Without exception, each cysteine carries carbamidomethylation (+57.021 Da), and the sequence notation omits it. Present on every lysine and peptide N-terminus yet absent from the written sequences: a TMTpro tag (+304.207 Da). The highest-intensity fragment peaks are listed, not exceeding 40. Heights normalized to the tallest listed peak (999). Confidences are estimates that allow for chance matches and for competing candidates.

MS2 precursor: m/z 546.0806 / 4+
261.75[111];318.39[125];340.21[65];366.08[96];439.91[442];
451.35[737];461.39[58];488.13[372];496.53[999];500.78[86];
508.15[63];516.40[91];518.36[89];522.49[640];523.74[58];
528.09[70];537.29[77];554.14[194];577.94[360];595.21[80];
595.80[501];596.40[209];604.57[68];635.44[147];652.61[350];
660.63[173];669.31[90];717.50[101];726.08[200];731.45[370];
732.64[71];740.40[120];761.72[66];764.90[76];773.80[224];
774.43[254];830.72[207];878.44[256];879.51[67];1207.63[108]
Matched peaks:
261.75,y2^2+
318.39,y3^2+
451.35,y1
488.13,y6^2+
496.53,b6^2+
522.49,y2
595.80,y8^2+
604.57,b8^2+
635.44,y3
652.61,y9^2+
660.63,b3
717.50,b10^2+
726.08,y10^2+
731.45,b4
732.64,b4 M+1
761.72,y11^2+
764.90,b11-H2O^2+
774.43,b11^2+
830.72,b12^2+
878.44,b5
879.51,b5 M+1
1207.63,b8
Shortlist:
#1 ELLAFLSEPEILAK | 99%
Modifications: only the fixed ones
Calculated monoisotopic mass: 2180.2954 Da
Intensity explained: 71%
Bond coverage: 9 of 13

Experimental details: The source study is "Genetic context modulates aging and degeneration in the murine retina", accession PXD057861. Organism(s): Mus musculus. Experimental condition: material: retina; mixed conditions: nine mouse strains at 4, 12 and 18 months, both sexes, plus pooled carrier channel. Digestion enzyme: trypsin. Tandem mass spectra were obtained on Orbitrap Eclipse by means of CID fragmentation. Expect fragment mass errors of up to 0.5 m/z.